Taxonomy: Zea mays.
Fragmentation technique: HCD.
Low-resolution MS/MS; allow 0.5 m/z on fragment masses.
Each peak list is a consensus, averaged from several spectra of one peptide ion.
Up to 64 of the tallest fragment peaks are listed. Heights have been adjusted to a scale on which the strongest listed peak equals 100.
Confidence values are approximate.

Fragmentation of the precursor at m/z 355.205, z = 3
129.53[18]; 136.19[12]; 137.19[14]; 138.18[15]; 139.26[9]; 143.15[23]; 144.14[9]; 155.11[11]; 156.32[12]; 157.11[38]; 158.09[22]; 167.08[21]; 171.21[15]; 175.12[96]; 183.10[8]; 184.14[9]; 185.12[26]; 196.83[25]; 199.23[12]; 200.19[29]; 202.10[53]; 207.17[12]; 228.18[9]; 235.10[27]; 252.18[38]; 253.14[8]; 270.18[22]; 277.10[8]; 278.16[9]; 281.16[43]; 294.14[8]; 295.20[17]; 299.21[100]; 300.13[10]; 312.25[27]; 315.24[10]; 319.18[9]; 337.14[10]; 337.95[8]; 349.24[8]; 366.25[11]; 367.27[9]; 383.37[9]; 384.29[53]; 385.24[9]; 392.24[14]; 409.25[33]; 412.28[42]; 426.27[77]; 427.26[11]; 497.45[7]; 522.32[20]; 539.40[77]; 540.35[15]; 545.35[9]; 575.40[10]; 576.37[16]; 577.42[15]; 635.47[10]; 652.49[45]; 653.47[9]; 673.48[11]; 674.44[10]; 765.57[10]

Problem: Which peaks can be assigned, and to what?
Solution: 157.11 a2; 175.12 y1; 185.12 b2; 270.18 y4^2+; 281.16 b3-H2O; 295.20 y2-NH3; 299.21 b3; 312.25 y2; 383.37 y6^2+; 409.25 y3-NH3; 412.28 b4; 426.27 y3; 427.26 y3 isotope; 497.45 a5; 539.40 y4; 540.35 y4 isotope; 652.49 y5; 653.47 y5 isotope; 765.57 y6

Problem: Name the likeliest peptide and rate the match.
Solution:
#1 PSNILINHR: 99%

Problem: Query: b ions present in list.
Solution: b2, b3 and b4.